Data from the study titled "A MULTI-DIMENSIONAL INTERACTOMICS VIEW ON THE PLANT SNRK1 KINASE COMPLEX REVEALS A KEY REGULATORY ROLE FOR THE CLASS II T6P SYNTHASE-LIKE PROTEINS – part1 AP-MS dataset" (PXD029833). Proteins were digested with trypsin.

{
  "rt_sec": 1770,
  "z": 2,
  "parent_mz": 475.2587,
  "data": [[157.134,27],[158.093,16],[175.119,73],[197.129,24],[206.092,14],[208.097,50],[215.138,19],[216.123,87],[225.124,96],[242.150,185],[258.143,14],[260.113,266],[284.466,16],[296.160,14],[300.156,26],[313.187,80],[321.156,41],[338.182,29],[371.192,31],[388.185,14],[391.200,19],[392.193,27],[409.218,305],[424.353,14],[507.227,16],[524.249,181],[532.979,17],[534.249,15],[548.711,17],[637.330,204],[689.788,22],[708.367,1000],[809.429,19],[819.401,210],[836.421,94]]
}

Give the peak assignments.
  708.367 y6+
  409.218 y3+
  819.401 y7-NH3+
  637.330 y5+
  242.150 b2+
  524.249 y4+
  225.124 b2-NH3+
  836.421 y7+
  313.187 b3+
  175.119 y1+
  321.156 y2-NH3+
  371.192 int. AIDA
  338.182 y2+
  392.193 y3-NH3+
  300.156 int. AID
  158.093 y1-NH3+
  296.160 b3-NH3+

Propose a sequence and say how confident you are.
LQAIDAYR - 99%

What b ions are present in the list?
b2 and b3.